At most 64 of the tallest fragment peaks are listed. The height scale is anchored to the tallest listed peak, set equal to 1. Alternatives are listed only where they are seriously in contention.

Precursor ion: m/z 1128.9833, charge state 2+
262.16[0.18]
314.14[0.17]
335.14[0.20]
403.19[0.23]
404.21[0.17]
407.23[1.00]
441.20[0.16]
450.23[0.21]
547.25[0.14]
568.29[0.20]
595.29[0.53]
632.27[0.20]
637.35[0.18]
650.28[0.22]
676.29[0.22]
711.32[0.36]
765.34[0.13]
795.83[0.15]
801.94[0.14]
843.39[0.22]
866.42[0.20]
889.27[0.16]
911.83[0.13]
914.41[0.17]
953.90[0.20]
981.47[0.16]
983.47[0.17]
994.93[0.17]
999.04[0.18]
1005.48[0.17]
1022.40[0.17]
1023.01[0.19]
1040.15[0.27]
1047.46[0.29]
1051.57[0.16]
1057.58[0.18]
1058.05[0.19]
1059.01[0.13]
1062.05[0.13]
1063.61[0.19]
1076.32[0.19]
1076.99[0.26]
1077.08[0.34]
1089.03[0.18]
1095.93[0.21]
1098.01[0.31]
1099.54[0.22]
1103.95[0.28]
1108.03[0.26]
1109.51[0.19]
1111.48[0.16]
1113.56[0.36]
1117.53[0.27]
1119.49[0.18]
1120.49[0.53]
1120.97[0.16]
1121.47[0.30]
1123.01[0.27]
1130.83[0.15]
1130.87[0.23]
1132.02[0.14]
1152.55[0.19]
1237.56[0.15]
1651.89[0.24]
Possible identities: {"YGNLFDM(ox)YEEITDENPYK": 0.90}
PTMs: oxidation on M7
Matched intensity: 20%
Bond coverage: 6 of 17
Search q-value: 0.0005
Order not shown by the fragments: G2-N3, L4-F5, D6-Y8, E9-T12, D13-N15, P16-K18
What each peak is: 335.14 b3 | 407.23 y3 | 595.29 b5 | 765.34 y6 | 1047.46 y17++ | 1120.49 precursor-NH3++ | 1237.56 y10

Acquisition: enzyme=trypsin. The measurements were made on timsTOF Pro.